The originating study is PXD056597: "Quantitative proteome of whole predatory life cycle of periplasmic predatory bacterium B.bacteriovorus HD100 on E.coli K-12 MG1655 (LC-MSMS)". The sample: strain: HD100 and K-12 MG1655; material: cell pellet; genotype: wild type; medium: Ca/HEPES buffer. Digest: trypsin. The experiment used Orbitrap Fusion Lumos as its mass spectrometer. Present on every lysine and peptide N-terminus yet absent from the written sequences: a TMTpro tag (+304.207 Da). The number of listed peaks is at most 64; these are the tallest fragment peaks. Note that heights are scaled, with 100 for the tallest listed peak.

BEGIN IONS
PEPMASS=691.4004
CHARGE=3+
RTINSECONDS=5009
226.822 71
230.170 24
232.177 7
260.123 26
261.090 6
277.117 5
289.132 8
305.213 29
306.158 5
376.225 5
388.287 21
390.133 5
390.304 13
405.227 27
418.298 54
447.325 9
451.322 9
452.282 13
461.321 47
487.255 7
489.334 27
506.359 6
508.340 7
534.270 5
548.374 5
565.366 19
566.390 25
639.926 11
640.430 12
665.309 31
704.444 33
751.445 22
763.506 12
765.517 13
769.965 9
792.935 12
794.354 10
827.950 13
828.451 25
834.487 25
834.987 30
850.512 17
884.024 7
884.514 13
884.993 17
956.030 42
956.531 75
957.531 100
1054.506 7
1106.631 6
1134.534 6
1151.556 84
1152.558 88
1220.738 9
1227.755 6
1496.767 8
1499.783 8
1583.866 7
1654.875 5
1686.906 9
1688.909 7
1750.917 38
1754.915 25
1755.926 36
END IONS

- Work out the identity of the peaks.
  306.16 y2 +MR; 405.23 y3 +V; 534.27 y4 +E; 665.31 y5 +M; 794.35 y6 +E; 1054.51 y8 +LF; 1151.56 y9 +P; 1583.87 y10 +K; 827.95 y11++ +A; 418.30 b1 +L; 489.33 b2 +A; 461.32 b3++ +K; 566.39 b5++ +PL; 639.93 b6++ +F; 704.44 b7++ +E; 769.97 b8++ +M; 834.49 b9++ +E; 884.02 b10++ +V; 289.13 y2-NH3; 1134.53 y9-NH3; 390.30 a1; 390.13 int. EME; 487.26 int. PLFE; 305.21 cleaved tag; 640.43 b6++ isotope; 834.99 b9++ isotope; 1152.56 y9 isotope

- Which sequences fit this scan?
  LAKPLFEMEVMR
Match confidence: 99%
Runners-up: none close

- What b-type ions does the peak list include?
  b1, b2, b3, b5, b6, b7, b8, b9 and b10.

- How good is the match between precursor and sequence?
  Calculation gives m/z 691.4012, hence an error of -1.2 ppm.

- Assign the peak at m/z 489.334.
  Assignment for m/z 489.334: b2, i.e. the first 2 residues (LA), charge 1+.